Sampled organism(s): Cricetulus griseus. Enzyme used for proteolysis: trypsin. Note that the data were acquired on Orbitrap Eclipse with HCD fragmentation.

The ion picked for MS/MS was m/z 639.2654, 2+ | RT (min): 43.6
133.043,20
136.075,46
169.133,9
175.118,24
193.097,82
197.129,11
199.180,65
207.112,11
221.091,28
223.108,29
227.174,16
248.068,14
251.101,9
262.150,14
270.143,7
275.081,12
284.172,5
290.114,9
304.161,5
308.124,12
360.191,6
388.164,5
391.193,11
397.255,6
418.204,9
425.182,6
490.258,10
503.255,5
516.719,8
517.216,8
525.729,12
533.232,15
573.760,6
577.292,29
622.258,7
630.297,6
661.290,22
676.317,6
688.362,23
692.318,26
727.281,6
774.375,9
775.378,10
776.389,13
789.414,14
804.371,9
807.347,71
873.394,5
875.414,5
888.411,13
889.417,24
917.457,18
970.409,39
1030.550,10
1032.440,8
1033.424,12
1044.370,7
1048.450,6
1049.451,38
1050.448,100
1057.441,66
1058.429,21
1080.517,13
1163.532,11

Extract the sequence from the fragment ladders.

For the precursor at m/z 639.2654 in charge state 2+, the neutral mass is 1276.516 Da.

We read the y series from the C-terminus, starting from water plus a proton (19.018):
y1 175.118: +156.100 = R
y2 262.150: +87.032 = S
y3 391.193: +129.043 = E
y4 490.258: +99.065 = V
y5 577.292: +87.034 = S
y6 692.318: +115.026 = D
y7 807.347: +115.029 = D
y8 970.409: +163.062 = Y
y9 1057.441: +87.032 = S
Going from the last y ion to the whole peptide (MH+): 220.08 = a gap (could be G + Y, in either order)

Series: b; read from: N-terminus; start: a proton (1.007):
b2 221.091: +220.084 = a gap (could be G + Y, in either order)
b3 308.124: +87.033 = S

Together the steps give (220.084 Da)SYDDSVESR, with each open stretch written as its mass.

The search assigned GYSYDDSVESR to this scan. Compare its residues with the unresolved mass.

GY weighs 220.085, for the gap of 220.084.
The whole peptide comes to 1276.521 Da, against 1276.516 measured.

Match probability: 99%
Peak identities: 175.12: y1; 262.15: y2; 391.19: y3; 490.26: y4; 577.29: y5; 692.32: y6; 807.35: y7; 970.41: y8; 1057.44: y9; 221.09: b2; 308.12: b3; 290.11: b3-18; 193.10: a2; 136.08: immonium Y